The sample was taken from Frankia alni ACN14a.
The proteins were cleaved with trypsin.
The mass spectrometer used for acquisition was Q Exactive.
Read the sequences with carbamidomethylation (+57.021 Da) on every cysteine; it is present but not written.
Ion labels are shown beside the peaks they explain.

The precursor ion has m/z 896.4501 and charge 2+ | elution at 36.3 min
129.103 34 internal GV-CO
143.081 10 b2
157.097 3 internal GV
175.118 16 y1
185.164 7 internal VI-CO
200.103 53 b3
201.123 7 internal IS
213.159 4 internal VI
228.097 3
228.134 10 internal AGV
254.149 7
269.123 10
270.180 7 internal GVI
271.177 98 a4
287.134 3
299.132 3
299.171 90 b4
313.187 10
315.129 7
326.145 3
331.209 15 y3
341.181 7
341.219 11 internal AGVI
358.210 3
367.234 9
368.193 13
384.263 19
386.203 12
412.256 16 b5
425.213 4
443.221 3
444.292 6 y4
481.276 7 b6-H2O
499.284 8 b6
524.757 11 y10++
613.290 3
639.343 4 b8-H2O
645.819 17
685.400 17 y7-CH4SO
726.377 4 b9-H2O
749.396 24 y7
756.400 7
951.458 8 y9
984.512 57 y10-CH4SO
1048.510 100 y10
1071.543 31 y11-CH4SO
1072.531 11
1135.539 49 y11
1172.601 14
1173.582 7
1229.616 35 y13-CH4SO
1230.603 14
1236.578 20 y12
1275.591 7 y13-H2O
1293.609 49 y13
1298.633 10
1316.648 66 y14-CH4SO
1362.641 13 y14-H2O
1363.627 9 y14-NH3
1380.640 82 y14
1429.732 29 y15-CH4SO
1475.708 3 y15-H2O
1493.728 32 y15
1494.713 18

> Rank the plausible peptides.
AAGVISGTSPSDSAM[+15.9949]IGVR
Confidence in the match: 99%